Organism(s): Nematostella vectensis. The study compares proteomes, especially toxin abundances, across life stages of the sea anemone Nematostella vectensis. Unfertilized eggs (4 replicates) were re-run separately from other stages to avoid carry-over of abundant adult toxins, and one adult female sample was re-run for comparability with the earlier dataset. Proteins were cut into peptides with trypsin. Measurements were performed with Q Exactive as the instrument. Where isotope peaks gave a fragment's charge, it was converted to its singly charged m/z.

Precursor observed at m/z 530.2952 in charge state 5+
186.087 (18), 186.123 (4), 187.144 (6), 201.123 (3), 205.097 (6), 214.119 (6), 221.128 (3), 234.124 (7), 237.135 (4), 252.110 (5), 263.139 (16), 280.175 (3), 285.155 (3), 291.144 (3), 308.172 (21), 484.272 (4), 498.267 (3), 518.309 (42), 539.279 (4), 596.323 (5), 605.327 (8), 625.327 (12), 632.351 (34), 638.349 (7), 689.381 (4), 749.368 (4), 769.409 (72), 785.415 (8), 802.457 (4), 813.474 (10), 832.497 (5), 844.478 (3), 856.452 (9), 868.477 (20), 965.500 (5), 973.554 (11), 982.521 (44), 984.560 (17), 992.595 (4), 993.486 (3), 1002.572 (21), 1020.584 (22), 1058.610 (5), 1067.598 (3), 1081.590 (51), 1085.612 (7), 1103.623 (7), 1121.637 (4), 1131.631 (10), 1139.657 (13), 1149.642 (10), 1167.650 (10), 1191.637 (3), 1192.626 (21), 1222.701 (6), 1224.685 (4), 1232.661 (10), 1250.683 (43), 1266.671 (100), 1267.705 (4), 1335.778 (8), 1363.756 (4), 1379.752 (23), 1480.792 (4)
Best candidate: LH(+57.02)VKPSISTFTLGQVNVHNPFVR, probability 0.55; alternatively (+57.02)-LHVKPSISTFTLGQVNVHNPFVR, probability 0.15
These differ only in where the modification sits.
Precursor neutral mass: 2646.440 Da
What each peak is, assuming the first: 186.087 is internal GQ | 186.123 is internal VN-CO | 201.123 is internal SI | 214.119 is internal VN | 237.135 is internal VH | 252.110 is internal HN | 280.175 is a_2 | 285.155 is internal GQV | 308.172 is b_2 | 518.309 is y_4 | 605.327 is y_10^2+ | 625.327 is y_11-NH3^2+ | 632.351 is y_5 | 769.409 is y_6 | 832.497 is b_7 | 856.452 is y_15-NH3^2+ | 868.477 is y_7 | 965.500 is y_8-NH3 | 982.521 is y_8 | 1002.572 is b_9-H2O | 1020.584 is b_9 | 1081.590 is y_9 | 1139.657 is a_10 | 1149.642 is b_10-H2O | 1167.650 is b_10 | 1192.626 is y_10-NH3 | 1250.683 is b_11-H2O | 1266.671 is y_11 | 1379.752 is y_12 | 1480.792 is y_13